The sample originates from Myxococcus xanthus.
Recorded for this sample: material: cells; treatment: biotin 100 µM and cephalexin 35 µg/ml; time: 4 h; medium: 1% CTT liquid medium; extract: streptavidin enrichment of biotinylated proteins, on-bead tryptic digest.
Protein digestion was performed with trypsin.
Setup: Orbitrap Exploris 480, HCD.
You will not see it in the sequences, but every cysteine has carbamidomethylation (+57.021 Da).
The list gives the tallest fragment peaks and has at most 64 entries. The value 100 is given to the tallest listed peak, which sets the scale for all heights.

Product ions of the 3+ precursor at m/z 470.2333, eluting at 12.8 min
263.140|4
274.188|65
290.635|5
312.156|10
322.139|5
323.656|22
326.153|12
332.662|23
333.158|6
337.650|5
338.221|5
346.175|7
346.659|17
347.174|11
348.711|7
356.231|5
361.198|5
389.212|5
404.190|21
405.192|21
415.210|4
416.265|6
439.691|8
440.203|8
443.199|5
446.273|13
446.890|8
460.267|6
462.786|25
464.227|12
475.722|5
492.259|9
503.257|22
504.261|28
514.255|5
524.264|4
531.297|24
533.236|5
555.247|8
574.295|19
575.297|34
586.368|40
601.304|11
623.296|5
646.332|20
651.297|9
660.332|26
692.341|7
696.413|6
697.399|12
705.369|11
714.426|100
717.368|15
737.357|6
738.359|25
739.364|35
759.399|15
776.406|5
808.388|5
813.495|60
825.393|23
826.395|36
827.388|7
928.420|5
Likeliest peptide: EDRPGHADAVWR (0.60)
Peak assignments: 361.20 (y2 +WR), 460.27 (y3 +V), 646.33 (y5 +DA), 717.37 (y6 +A), 555.25 (b5), 346.66 (b6²⁺ +H), 439.69 (b8²⁺ +AD), 574.30 (y10-NH3²⁺), 337.65 (b6-H2O²⁺), 464.23 (precursor-H2O³⁺)